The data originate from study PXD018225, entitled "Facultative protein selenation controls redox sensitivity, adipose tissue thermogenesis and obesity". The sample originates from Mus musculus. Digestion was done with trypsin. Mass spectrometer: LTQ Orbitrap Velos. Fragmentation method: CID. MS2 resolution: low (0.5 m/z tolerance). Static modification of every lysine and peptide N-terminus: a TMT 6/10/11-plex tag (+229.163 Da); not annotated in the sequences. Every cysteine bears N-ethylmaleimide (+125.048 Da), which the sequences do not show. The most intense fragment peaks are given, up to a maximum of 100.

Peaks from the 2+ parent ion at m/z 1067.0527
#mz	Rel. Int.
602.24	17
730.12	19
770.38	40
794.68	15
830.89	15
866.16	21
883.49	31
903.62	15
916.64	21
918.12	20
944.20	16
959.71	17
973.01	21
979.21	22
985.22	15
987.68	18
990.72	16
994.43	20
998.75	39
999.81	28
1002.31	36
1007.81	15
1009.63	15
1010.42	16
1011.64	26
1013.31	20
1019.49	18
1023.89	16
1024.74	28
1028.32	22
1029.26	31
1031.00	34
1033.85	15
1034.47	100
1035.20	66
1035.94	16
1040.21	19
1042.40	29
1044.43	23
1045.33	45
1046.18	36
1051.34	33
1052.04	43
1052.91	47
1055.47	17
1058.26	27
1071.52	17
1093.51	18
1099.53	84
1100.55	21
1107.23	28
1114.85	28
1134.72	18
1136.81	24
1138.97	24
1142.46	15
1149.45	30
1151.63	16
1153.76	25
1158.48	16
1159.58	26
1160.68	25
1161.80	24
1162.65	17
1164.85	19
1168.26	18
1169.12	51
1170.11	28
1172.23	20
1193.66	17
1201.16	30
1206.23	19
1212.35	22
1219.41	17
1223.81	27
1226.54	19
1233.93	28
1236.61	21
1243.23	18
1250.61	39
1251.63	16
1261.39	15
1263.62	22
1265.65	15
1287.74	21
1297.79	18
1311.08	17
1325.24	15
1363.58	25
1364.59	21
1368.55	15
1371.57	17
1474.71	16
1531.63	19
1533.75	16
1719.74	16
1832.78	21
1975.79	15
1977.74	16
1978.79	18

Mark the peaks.
y5 (602.24) | y9 (1034.47) | y10 (1149.45) | y11 (1250.61) | y12 (1363.58) | y14 (1719.74) | y15 (1832.78) | b4 (770.38) | b5 (883.49) | b7 (1099.53) | b9 (1287.74) | y13-NH3 (1474.71) | a7 (1071.52) | parent-H2O^2 (1058.26) | b7 iso1 (1100.55) | y11 iso1 (1251.63) | y12 iso1 (1364.59)

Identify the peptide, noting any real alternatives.
ALCQITDSTMLQAVER
Assignment confidence: near certain, 99%

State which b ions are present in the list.
b4, b5, b7 and b9.

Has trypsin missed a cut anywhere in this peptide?
Missed sites: 0.